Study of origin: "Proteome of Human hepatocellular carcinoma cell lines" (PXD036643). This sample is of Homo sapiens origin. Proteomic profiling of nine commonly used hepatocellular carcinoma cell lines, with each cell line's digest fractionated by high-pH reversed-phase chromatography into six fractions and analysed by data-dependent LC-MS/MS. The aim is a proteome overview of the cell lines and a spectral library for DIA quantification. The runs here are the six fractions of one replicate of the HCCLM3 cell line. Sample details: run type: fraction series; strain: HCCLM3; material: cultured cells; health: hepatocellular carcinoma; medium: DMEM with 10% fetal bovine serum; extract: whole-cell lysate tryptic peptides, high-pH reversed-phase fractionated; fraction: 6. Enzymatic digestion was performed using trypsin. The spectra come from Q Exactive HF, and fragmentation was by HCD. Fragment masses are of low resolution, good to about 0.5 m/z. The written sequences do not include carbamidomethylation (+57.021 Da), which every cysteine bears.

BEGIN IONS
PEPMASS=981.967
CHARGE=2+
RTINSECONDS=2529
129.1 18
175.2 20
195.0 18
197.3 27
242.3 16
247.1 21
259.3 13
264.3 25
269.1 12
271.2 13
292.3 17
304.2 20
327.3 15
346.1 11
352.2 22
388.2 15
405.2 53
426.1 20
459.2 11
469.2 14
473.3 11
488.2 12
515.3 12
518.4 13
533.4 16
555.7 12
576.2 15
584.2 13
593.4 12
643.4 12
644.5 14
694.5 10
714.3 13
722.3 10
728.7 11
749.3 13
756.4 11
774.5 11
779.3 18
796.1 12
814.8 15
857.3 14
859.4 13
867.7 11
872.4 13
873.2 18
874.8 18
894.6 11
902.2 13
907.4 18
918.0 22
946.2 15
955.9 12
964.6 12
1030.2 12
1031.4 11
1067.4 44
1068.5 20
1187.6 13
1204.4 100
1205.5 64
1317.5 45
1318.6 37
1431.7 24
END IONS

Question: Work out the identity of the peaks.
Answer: {"y1": 175.2, "y2": 304.2, "y5": 779.3, "y6": 907.4, "y7": 1067.4, "y8": 1204.4, "y9": 1317.5, "y13++": 918.0, "b2": 242.3, "b4": 533.4, "y4-NH3": 576.2, "b3-H2O": 352.2, "b4-H2O": 515.3, "y7 iso1": 1068.5, "y8 iso1": 1205.5, "y9 iso1": 1318.6}

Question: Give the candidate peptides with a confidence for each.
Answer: KIQYLIHCQWCEER
Probability: 99%

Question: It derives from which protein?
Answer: tRNA (guanine(27)-N(2))-dimethyltransferase (TRMT1L, Q7Z2T5), residues 481 to 494.

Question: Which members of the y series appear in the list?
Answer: y1, y2, y5, y6, y7, y8, y9 and y13.

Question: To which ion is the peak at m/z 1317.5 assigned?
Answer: Assignment for m/z 1317.5: y9, i.e. the last 9 residues (IHCQWCEER), charge 1+.